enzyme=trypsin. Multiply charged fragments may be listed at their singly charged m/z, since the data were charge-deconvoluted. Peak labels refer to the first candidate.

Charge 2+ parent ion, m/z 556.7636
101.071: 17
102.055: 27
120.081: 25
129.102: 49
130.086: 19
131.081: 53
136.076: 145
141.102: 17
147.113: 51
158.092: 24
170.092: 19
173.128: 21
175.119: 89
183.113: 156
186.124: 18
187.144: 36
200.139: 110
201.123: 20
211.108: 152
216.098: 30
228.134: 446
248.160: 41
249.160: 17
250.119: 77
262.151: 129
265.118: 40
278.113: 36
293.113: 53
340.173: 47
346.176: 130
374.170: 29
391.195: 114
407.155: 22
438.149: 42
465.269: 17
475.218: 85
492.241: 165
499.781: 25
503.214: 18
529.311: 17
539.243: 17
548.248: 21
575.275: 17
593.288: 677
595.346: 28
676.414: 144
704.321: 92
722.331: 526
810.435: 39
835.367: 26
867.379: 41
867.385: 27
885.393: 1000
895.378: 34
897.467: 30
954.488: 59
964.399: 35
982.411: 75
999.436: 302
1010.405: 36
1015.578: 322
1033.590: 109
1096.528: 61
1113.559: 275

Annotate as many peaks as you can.
  175.119 y1 +R
  262.151 y2 +S
  492.241 y4 +TE
  593.288 y5 +T
  885.393 y7 +YE
  999.436 y8 +N
  228.134 b2 +LN
  391.195 b3 +Y
  722.331 b6 +ETT
  158.092 y1-NH3
  475.218 y4-NH3
  575.275 y5-H2O
  867.385 y7-H2O
  982.411 y8-NH3
  211.108 b2-NH3
  374.170 b3-NH3
  503.214 b4-NH3
  704.321 b6-H2O
  200.139 a2
  548.248 parent-NH3++
  250.119 int NY-CO
  265.118 int YE-CO
  278.113 int NY
  293.113 int YE
  407.155 int NYE
  102.055 E immonium
  136.076 Y immonium

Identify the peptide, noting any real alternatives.
LNYETTESR
Match confidence: 99%

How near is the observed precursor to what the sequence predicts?
m/z calculated: 556.7646. Resulting error: -1.7 ppm.